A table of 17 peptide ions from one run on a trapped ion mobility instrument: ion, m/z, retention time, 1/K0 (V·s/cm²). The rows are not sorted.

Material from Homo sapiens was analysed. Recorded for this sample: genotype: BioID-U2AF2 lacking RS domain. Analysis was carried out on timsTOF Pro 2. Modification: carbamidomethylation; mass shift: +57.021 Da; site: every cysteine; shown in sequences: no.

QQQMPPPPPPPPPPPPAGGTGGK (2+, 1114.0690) RT 54.5 min; 1/K0 = 1.244
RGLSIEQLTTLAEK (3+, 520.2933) RT 70.8 min; 1/K0 = 0.803
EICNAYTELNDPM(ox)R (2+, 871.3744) RT 55.3 min; 1/K0 = 1.084
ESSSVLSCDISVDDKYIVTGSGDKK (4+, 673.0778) RT 63.6 min; 1/K0 = 0.959
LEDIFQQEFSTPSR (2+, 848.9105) RT 75.7 min; 1/K0 = 1.068
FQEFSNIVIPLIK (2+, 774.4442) RT 93.9 min; 1/K0 = 1.053
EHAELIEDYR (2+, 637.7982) RT 42.2 min; 1/K0 = 0.969
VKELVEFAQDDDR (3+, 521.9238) RT 52.3 min; 1/K0 = 0.848
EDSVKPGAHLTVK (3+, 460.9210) RT 30.3 min; 1/K0 = 0.831
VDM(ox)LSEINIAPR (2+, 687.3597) RT 63.1 min; 1/K0 = 0.998
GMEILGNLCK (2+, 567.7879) RT 65.3 min; 1/K0 = 0.908
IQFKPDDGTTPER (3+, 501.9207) RT 39.5 min; 1/K0 = 0.842
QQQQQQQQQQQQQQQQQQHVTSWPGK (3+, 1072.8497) RT 32.7 min; 1/K0 = 1.045
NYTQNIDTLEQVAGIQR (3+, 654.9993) RT 77.5 min; 1/K0 = 0.922
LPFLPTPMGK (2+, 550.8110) RT 76.8 min; 1/K0 = 0.860
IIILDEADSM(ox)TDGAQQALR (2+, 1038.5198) RT 72.1 min; 1/K0 = 1.186
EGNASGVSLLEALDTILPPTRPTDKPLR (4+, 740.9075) RT 97.6 min; 1/K0 = 0.965